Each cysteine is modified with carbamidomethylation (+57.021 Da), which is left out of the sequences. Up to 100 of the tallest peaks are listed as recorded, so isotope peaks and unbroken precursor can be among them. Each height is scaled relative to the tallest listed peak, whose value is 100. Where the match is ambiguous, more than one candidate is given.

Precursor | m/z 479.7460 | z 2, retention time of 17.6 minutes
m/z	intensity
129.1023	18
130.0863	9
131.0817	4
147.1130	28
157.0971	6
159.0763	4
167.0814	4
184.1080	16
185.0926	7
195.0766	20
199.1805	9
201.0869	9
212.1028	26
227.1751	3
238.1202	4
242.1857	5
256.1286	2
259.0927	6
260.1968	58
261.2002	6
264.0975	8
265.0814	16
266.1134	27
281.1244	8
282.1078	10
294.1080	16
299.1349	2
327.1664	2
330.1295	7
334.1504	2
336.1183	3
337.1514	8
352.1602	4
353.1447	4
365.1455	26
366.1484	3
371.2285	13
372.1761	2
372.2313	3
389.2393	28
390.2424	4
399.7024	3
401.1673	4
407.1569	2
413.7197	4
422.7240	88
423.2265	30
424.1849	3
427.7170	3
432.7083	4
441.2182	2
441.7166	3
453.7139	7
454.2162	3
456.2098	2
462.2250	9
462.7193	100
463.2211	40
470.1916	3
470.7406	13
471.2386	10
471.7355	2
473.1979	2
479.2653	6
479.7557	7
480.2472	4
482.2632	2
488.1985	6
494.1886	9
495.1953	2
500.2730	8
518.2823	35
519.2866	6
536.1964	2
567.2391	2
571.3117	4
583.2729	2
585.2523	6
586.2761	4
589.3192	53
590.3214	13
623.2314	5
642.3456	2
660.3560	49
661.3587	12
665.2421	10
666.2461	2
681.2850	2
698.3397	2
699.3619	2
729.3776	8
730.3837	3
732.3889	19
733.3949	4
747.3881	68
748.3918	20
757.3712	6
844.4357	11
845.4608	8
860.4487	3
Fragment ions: 129.1023 y1-H2O; 130.0863 y1-NH3; 131.0817 int(SA-CO); 147.1130 y1; 157.0971 int(PS-CO); 159.0763 int(SA); 167.0814 int(PS-H2O); 184.1080 a2; 185.0926 int(PS); 195.0766 b2-NH3; 201.0869 int(AE); 212.1028 b2; 238.1202 int(PSA-H2O); 242.1857 y2-H2O; 256.1286 int(PSA); 259.0927 int(EE); 260.1968 y2; 261.2002 y2 isotope; 281.1244 b3-H2O; 282.1078 b3-NH3; 299.1349 b3; 327.1664 int(PSAA); 330.1295 int(AEE); 352.1602 b4-H2O; 353.1447 b4-NH3; 371.2285 y3-H2O; 372.1761 int(EEL); 372.2313 y3-H2O isotope; 389.2393 y3; 390.2424 y3 isotope; 401.1673 int(AAEE); 413.7197 y8-H2O++; 422.7240 y8++; 423.2265 y8++ isotope; 424.1849 b5-NH3; 456.2098 int(PSAAE); 470.7406 p-H2O++; 471.2386 p-H2O++ isotope; 471.7355 p-H2O++ 2nd isotope; 500.2730 y4-H2O; 518.2823 y4; 519.2866 y4 isotope; 571.3117 y5-H2O; 585.2523 int(PSAAEE); 589.3192 y5; 590.3214 y5 isotope; 642.3456 y6-H2O; 660.3560 y6; 661.3587 y6 isotope; 681.2850 b7-H2O; 729.3776 y7-H2O; 730.3837 y7-H2O isotope; 747.3881 y7; 748.3918 y7 isotope; 844.4357 y8
Suggested sequence: NPSAAEELK
Probability: 0.99
Modifications: none
Theoretical neutral mass: 957.4767 Da
Error: +0.8 ppm
Explained intensity: 65%
Backbone bonds with an ion: 8 of 8
Observed mass: 957.477 Da

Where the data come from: Recorded for this sample: run type: standard; material: synthetic tryptic peptide pool. Setup: Orbitrap Fusion ETD, HCD. The peptides are synthetic standards.